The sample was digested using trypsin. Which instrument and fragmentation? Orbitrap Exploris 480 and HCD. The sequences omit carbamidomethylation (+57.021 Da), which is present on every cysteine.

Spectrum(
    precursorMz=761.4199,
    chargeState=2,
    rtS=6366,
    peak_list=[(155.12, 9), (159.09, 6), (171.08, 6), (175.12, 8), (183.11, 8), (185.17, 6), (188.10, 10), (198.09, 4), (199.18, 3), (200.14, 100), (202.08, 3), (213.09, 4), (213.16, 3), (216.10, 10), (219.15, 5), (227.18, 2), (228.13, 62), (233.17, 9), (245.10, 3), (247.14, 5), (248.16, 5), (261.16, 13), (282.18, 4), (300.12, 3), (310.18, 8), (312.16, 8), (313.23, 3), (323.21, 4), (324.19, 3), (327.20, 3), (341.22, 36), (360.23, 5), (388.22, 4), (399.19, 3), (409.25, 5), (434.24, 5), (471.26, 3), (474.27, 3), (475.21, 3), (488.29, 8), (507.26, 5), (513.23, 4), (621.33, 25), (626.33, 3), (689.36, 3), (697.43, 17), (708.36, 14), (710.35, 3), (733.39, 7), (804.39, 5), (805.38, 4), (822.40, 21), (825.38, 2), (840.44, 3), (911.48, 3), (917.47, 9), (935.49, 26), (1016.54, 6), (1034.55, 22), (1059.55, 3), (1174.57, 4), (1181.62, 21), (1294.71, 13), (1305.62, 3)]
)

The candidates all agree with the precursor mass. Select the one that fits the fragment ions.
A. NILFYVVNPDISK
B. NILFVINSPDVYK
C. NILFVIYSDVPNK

The answer is B. A count of matched b and y ions gives 6 for A, 12 for B and 9 for C.

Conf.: 99%
Assignments:
y2	310.18
y3	409.25
y5	621.33
y6	708.36
y7	822.40
y8	935.49
y9	1034.55
y10	1181.62
y11	1294.71
b2	228.13
b3	341.22
b4	488.29
y7-H2O	804.39
y7-NH3	805.38
y8-H2O	917.47
y9-H2O	1016.54
b3-H2O	323.21
b3-NH3	324.19
b4-NH3	471.26
a2	200.14
a3	313.23
internal VI-CO	185.17
internal IL-CO	199.18
internal NS	202.08
internal PD	213.09
internal VI	213.16
internal FV-CO	219.15
internal IL	227.18
internal LF-CO	233.17
internal FV	247.14
internal LF	261.16
internal SPD	300.12
internal PDV	312.16
internal VIN	327.20
internal LFV	360.23
internal SPDV	399.19
internal FVIN	474.27